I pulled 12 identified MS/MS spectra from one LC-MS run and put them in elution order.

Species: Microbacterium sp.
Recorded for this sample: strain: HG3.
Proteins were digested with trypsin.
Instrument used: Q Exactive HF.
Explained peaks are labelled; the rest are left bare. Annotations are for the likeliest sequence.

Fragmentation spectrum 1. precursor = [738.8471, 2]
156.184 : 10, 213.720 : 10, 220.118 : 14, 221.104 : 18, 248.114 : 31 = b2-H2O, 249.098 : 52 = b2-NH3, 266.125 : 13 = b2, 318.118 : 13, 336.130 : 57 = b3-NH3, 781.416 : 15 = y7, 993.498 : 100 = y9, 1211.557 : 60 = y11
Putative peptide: QHSMPDASTIYAR - high
Share of listed intensity explained: 84%
Neutral mass: 1475.680 Da

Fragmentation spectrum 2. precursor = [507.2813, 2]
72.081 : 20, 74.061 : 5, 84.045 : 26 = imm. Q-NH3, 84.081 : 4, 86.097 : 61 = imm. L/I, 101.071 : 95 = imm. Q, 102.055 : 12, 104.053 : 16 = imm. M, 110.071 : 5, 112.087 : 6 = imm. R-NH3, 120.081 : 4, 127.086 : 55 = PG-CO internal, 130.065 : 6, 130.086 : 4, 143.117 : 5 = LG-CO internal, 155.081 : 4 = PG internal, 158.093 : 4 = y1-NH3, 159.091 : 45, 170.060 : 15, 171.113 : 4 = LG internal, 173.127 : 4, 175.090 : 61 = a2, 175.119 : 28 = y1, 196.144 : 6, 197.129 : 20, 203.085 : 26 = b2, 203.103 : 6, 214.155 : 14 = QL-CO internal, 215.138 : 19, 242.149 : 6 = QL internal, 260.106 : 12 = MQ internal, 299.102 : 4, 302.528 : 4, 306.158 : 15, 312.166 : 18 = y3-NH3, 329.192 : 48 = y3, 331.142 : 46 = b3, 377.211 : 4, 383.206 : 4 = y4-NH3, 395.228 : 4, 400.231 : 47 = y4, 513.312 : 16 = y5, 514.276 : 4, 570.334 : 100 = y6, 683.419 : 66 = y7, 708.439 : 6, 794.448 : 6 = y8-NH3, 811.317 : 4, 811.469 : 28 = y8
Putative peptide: AMQLGLAPGR - very high
Share of listed intensity explained: 78%
Neutral mass: 1012.548 Da

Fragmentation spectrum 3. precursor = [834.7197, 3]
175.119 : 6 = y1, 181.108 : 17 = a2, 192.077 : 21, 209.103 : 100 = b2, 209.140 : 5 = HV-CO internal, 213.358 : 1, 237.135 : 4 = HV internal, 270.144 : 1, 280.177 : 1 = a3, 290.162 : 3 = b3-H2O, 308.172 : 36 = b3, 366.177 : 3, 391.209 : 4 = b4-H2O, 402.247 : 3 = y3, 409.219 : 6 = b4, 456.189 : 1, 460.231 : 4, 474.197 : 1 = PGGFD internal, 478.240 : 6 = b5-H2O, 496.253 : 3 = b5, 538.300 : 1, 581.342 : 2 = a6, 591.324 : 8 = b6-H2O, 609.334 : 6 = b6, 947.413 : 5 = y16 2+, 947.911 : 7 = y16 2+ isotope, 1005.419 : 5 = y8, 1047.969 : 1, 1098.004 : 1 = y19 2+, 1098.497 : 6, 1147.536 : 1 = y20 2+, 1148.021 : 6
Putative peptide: AHVTSLPGGFDVC[+57.0215]RPGC[+57.0215]C[+57.0215]ENIR - high
Share of listed intensity explained: 84%
Neutral mass: 2501.137 Da

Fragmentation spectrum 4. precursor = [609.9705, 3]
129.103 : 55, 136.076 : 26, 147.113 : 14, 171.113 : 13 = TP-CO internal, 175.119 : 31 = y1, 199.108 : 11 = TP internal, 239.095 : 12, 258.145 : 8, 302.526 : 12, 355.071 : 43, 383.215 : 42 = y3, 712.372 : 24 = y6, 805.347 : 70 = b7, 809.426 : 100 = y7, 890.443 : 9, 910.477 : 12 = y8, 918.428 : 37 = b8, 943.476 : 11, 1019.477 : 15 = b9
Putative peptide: DGDRDVFITPTLDHAR - high
Share of listed intensity explained: 65%
Neutral mass: 1826.890 Da

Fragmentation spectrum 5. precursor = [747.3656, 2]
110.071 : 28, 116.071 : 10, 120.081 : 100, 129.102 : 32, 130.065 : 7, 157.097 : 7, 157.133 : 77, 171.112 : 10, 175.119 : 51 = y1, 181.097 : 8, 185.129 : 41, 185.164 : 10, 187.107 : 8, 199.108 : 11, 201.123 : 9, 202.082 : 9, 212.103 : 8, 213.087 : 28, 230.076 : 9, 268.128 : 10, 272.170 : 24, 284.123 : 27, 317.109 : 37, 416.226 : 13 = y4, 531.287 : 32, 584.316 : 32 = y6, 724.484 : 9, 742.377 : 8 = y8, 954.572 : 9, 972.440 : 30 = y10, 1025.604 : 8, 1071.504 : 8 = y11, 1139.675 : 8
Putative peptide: [-17.0265]-QIPTVDDSAPAPGSR - high
Share of listed intensity explained: 20%
Neutral mass: 1492.717 Da

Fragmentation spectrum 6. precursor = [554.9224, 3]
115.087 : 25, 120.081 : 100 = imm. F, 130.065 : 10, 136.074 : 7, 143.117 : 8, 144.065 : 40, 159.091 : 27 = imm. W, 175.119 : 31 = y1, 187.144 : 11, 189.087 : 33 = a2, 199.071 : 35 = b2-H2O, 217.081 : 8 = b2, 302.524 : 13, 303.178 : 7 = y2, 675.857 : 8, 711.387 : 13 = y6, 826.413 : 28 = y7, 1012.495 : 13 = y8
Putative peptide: DTESAFWDTVAHQR - high
Share of listed intensity explained: 71%
Neutral mass: 1661.745 Da

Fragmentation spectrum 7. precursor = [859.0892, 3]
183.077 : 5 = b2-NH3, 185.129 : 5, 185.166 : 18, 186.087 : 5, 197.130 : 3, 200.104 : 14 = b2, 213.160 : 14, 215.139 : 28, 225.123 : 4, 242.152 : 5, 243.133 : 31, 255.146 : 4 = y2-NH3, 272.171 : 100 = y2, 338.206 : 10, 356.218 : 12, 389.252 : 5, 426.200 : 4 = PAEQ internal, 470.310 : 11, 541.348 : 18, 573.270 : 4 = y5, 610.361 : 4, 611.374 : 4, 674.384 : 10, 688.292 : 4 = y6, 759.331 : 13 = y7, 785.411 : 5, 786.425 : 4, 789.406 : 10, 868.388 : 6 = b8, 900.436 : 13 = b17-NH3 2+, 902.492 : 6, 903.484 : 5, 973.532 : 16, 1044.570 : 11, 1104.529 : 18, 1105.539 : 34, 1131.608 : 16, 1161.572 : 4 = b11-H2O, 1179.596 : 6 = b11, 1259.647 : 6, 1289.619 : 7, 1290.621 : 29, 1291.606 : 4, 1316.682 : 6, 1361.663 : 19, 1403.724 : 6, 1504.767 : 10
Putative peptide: AQSMAIEHPLTPAEQIVADADDPR - high
Share of listed intensity explained: 31%
Neutral mass: 2574.246 Da
Probably co-isolated: VLTSGGASAAIDGIDTLR, 2+, precursor 858.96. Ions: b2 213.160, y3 389.252, y6 674.384, y8 902.492, y9 973.532, y10 1044.570, y11 1131.608, y14 1316.682, y15 1403.724, y16 1504.767

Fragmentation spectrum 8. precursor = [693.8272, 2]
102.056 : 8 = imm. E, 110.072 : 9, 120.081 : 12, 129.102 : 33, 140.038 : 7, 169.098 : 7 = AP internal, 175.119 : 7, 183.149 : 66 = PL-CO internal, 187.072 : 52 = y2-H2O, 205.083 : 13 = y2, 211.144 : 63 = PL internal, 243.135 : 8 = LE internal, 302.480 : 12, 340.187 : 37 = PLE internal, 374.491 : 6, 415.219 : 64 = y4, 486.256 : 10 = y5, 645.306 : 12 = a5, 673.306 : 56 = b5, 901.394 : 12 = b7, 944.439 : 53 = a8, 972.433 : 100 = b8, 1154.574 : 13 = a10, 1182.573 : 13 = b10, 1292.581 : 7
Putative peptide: DRSWQPMAPLEG - high
Share of listed intensity explained: 86%
Neutral mass: 1385.640 Da

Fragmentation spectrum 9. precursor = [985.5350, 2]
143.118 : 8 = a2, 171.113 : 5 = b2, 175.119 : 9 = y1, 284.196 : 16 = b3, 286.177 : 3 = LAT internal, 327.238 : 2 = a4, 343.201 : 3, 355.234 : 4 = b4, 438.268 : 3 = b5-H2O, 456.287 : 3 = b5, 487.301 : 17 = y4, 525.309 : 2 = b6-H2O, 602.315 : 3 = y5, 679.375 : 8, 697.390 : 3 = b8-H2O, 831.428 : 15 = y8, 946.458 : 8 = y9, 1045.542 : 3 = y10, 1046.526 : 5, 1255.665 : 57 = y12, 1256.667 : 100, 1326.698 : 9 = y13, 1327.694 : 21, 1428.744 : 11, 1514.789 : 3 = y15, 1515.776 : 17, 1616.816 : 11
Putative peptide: GILATSTAPIVDGATDAQIR - very high
Share of listed intensity explained: 49%
Neutral mass: 1969.055 Da

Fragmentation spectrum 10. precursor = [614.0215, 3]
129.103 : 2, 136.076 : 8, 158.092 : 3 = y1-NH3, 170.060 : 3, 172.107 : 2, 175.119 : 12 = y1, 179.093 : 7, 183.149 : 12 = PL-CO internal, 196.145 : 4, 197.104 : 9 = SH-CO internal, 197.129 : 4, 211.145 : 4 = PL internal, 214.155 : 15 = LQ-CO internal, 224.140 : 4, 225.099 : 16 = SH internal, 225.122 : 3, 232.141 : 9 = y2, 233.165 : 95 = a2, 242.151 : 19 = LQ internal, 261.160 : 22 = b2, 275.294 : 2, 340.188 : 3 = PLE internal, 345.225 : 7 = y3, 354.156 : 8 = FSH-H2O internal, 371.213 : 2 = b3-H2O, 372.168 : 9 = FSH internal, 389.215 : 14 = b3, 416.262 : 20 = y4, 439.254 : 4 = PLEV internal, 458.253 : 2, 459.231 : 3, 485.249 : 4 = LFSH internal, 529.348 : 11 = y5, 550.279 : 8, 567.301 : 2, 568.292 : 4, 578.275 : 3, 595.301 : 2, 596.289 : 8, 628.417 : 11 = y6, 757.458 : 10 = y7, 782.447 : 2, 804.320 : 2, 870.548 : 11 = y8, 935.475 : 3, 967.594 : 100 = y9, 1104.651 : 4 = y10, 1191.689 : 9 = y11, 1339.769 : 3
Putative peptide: FLQLFSHPLEVIALGR - very high
Share of listed intensity explained: 84%
Neutral mass: 1839.043 Da

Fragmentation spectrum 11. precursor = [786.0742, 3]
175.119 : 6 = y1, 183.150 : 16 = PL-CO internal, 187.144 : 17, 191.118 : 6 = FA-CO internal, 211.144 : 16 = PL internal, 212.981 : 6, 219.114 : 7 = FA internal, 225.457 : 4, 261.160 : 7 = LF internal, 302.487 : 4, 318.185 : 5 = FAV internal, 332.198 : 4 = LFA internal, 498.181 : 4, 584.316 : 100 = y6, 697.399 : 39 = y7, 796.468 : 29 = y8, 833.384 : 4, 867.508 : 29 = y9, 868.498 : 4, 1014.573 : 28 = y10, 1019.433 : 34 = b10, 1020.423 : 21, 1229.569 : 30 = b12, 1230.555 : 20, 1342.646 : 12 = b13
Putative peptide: DSFAAHGFGEPLLFAVLPSAGPR - high
Share of listed intensity explained: 82%
Neutral mass: 2355.201 Da

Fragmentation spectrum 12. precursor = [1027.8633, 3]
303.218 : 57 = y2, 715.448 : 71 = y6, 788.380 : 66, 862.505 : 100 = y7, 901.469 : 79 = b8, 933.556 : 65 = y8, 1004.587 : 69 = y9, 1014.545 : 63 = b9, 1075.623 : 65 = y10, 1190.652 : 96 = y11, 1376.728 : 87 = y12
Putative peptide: LPEGYEIVLGNGGSTAFWDAAAFGLIEKR - high
Share of listed intensity explained: 92%
Neutral mass: 3080.568 Da